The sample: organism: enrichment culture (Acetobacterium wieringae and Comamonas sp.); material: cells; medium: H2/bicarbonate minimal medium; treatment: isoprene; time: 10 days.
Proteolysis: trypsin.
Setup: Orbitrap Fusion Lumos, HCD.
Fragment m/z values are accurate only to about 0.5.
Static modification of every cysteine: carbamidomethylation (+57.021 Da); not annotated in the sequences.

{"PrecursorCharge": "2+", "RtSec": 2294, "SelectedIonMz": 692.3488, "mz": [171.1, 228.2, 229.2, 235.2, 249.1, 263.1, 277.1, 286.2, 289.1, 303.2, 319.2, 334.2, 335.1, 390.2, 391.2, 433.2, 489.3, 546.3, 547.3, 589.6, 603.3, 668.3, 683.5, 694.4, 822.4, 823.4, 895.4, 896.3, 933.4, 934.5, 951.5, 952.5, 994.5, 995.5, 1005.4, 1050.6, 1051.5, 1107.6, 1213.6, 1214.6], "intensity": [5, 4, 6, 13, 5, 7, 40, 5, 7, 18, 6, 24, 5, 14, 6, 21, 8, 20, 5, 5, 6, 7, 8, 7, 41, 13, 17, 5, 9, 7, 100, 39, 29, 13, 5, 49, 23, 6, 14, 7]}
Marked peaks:
319.2,y3+
546.3,y5+
822.4,y7+
951.5,y8+
1050.6,y9+
1213.6,y10+
171.1,b2+
334.2,b3+
433.2,y4+ or b4+
933.4,b8-H2O+ or y8-H2O+
683.5,precursor-H2O++
547.3,y5+ 13C
823.4,y7+ 13C
952.5,y8+ 13C
1051.5,y9+ 13C
1214.6,y10+ 13C
ID: GLYVEEFLNSGR
Confidence in the match: 0.99
Alternatives: none found
Mods: none
Theoretical neutral mass: 1382.6830 Da
Error: +0.0 ppm
Order not fixed by the main ion series: G1-L2, E6-F7, L8-N9, S10-R12